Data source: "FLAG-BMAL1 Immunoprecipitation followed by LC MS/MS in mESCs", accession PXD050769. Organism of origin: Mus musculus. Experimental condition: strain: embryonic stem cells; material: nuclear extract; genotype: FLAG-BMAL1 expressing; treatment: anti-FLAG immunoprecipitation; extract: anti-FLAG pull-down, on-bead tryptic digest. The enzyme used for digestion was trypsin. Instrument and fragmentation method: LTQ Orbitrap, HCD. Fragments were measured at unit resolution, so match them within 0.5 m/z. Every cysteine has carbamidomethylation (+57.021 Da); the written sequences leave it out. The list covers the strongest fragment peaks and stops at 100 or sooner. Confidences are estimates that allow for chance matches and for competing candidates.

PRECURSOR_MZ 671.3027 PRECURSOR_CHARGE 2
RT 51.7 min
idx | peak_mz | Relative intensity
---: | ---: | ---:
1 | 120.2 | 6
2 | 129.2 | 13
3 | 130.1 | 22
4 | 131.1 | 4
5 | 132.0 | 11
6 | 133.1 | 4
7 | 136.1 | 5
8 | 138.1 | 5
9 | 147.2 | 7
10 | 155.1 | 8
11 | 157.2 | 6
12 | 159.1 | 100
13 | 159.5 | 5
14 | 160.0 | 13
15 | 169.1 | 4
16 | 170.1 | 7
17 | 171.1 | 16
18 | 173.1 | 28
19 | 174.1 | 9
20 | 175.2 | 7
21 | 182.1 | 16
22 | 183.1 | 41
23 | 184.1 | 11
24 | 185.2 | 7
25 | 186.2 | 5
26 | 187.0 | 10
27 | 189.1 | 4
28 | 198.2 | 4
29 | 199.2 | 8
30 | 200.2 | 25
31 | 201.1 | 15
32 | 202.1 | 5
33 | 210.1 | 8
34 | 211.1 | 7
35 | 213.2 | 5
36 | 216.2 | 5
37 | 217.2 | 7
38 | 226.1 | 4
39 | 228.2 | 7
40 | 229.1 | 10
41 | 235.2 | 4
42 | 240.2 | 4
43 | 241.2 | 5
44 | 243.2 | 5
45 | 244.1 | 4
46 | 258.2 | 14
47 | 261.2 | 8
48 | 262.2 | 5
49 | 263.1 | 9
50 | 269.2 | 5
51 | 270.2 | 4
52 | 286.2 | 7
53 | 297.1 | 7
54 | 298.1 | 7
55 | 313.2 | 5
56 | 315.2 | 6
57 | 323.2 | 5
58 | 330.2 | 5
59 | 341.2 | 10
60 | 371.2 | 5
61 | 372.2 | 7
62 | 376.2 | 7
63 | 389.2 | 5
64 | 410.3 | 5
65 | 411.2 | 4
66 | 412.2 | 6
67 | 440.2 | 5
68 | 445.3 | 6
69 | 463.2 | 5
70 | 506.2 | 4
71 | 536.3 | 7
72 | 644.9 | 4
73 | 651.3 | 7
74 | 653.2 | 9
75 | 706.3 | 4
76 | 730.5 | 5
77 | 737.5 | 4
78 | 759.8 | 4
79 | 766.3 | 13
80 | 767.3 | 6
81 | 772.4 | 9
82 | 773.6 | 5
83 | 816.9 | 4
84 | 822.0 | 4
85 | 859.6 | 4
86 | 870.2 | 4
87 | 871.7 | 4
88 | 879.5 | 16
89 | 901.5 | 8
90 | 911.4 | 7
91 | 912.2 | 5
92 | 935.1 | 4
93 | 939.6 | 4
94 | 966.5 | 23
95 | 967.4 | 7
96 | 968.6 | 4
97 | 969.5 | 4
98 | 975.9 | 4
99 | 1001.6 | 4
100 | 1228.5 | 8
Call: IDM[Oxidation]SLDDFQNK
Confidence: very strong, 99%
Elemental formula: C56H88N14O22S
Theoretical neutral mass: 1340.5918 Da
Bonds covered: 10 of 10
Protein: BCLAF1 and THRAP3 family member 3 (Bclaf3, A2AG58)
Protein positions: 538-548
Order not shown by the fragments: none
Peak assignments:
147.2: y1
261.2: y2
389.2: y3
536.3: y4
651.3: y5
766.3: y6
879.5: y7
966.5: y8
1228.5: y10
229.1: b2
376.2: b3
463.2: b4
129.2: y1-H2O
130.1: y1-NH3
243.2: y2-H2O
371.2: y3-H2O
372.2: y3-NH3
445.3: b4-H2O
120.2: immonium F
767.3: y6 M+1
967.4: y8 M+1